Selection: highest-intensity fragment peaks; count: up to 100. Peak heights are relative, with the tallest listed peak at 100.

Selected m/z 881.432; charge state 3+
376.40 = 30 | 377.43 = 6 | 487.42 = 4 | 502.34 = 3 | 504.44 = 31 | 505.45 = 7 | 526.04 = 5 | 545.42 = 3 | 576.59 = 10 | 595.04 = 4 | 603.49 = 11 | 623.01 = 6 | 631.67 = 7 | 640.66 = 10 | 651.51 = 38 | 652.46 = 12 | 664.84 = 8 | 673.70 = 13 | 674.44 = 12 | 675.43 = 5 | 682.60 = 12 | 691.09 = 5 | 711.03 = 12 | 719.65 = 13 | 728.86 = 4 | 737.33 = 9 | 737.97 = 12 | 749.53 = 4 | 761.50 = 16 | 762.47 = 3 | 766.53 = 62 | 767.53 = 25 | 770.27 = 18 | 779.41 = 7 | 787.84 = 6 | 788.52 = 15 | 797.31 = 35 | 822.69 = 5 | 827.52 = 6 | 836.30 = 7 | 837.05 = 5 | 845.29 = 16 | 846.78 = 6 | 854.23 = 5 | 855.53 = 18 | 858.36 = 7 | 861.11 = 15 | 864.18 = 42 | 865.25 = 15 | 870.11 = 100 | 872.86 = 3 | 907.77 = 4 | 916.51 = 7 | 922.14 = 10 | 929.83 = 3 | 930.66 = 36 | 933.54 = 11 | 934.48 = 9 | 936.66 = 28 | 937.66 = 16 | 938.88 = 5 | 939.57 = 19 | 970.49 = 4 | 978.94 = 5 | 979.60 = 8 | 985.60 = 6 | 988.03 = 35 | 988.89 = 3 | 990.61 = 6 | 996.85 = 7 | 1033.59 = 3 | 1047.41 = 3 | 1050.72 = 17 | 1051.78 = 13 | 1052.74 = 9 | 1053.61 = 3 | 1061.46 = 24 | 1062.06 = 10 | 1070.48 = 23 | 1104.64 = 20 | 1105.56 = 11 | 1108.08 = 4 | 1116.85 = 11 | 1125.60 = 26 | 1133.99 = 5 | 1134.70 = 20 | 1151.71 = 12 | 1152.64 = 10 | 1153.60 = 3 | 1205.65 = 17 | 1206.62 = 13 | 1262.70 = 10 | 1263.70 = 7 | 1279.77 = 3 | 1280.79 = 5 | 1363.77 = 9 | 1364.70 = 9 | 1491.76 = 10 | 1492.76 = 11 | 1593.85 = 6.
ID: (+229.16)-PSMESGDGNTGTQTNGLDFQK(+229.16), probability 0.99
Chemical formula: C104[13C]8H178N28[15N]2O41S
Share of listed intensity explained: 50%
Bond coverage: 16 of 20
From protein: POU domain, class 2, transcription factor 1 (POU2F1, P14859)
Species: Homo sapiens
Measured neutral mass: 2641.274 Da
Order not fixed by the main ion series: P1-M3, G6-D7, G16-L17
Fragment matches: 766.53 is y4+; 651.51 is y3+; 797.31 is b14++; 504.44 is y2+; 376.40 is y1+; 936.66 is y6+; 767.53 is y4+ M+1; 1104.64 is b9+; 770.27 is y12++; 855.53 is y14++; 1050.72 is y7+; 1205.65 is b10+; 937.66 is y6+ M+1; 761.50 is b5+; 1206.62 is b10+ M+1; 719.65 is y11++; 1051.78 is y7+ M+1; 682.60 is b12++; 1151.71 is y8+; 652.46 is y3+ M+1; 674.44 is b4+; 1492.76 is b13+ M+1; 933.54 is b7+; 1105.56 is b9+ M+1; 603.49 is b10++; 1491.76 is b13+; 640.66 is y9++; 576.59 is y8++; 1152.64 is y8+ M+1; 1262.70 is b11+; 1363.77 is b12+; 1364.70 is b12+ M+1; 1263.70 is b11+ M+1; 505.45 is y2+ M+1; 623.01 is b11-H2O++; 377.43 is y1+ M+1; 990.61 is b8+; 691.09 is y10++; 675.43 is b4+ M+1; 854.23 is b15++; 526.04 is y7++; 487.42 is y2-NH3+; 749.53 is y4-NH3+; 545.42 is b3+; 762.47 is b5+ M+1; 1279.77 is y9+

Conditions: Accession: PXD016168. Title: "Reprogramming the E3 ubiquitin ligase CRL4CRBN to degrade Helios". The specimen is from Homo sapiens. Experimental condition: run type: fraction series; strain: Jurkat; material: cells; health: T-cell acute lymphoblastic leukemia cell line; time: 4 hours; tmt channels: vehicle (DMSO) x3, ALV1 1 µM, ALV2 1 µM; fraction: 19. Digest: trypsin. The fragmentation method was CID, and the measurements were made on Orbitrap Fusion Lumos. The fragment scans are low resolution (about ±0.5 m/z).